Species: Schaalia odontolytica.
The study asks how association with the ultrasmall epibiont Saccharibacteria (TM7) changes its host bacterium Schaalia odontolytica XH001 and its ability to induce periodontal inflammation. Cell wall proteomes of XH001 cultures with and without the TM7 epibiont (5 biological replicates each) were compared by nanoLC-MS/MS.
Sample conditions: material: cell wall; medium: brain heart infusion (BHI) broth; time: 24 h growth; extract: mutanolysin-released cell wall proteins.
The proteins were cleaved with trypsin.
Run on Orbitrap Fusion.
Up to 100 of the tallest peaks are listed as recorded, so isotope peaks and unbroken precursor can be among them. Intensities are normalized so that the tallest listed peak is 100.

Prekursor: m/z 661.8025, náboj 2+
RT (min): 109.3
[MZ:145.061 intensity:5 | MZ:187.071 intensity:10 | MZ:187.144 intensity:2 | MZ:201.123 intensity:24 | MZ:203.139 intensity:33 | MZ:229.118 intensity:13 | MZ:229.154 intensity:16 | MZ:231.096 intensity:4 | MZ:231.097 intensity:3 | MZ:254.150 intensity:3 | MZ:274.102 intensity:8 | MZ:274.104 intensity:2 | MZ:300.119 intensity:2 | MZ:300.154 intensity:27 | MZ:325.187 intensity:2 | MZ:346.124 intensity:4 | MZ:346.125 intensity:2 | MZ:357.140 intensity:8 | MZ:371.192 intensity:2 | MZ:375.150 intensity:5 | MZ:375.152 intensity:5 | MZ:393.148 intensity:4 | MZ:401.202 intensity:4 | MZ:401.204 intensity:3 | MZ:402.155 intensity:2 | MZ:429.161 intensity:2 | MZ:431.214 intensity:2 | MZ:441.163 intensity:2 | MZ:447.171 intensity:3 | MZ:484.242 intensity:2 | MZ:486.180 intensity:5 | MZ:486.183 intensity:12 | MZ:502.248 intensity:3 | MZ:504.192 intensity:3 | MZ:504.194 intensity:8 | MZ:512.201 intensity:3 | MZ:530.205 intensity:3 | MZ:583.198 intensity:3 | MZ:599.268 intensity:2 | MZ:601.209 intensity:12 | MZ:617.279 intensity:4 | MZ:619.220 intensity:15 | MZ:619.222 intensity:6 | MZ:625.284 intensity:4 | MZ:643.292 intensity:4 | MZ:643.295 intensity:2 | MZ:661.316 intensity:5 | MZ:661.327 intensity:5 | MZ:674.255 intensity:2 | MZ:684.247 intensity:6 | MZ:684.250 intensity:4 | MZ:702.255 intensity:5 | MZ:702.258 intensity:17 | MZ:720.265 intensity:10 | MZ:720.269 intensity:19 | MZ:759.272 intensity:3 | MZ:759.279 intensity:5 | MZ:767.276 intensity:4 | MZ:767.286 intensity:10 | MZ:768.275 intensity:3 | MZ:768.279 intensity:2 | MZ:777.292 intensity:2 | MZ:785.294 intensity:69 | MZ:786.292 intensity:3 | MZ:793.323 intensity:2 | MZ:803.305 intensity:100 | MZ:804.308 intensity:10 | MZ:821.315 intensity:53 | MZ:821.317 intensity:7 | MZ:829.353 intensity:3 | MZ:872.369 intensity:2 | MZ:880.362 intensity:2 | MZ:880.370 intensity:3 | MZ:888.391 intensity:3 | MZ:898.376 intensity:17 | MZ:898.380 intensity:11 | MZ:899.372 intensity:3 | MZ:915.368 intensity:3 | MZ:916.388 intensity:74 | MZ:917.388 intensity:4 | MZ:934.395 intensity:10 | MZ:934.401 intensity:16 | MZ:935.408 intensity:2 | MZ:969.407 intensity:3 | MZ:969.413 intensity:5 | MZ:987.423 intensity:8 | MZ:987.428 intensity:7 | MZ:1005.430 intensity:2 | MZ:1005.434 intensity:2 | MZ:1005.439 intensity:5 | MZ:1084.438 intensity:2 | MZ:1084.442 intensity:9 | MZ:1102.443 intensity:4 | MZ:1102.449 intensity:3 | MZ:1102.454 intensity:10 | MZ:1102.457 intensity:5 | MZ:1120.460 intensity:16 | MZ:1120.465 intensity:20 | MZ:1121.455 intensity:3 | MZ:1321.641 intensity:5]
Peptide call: SGETEDTTIADLA [99%]
PTMs: none; Elemental formula: C53H87N13O26; Calculated monoisotopic mass: 1321.5885 Da; Precursor mass error: +1.5 ppm; Cleavages seen: 10 of 12; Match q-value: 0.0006; From protein: Enolase (eno, A0A2X0U5Q7); Neutral mass: 1321.590 Da; Specificity: one end was not made by the enzyme; Order not fixed by the main ion series: S1-G2, L12-A13
Annotated peaks: y2 at 203.14, b2 at 145.06, b3 at 274.10, b4 at 375.15, b5 at 504.19, b6 at 619.22, b7 at 720.27, b8 at 821.32, b9 at 934.40, b10 at 1005.44, b11 at 1120.47, y3-H2O at 300.15, y4-H2O at 371.19, b4-H2O at 357.14, b5-H2O at 486.18, b6-H2O at 601.21, b7-H2O at 702.26, b8-H2O at 803.31, b9-H2O at 916.39, b10-H2O at 987.43, b11-H2O at 1102.45, a8 at 793.32, internal GE at 187.07, internal DL-CO at 201.12, internal DL at 229.12, internal ET at 231.10, internal TED at 346.13, internal TIAD at 401.20, internal DTTI at 431.21, internal TEDT at 447.17, b8-H2O isotope at 804.31, b9-H2O isotope at 917.39, b9 isotope at 935.41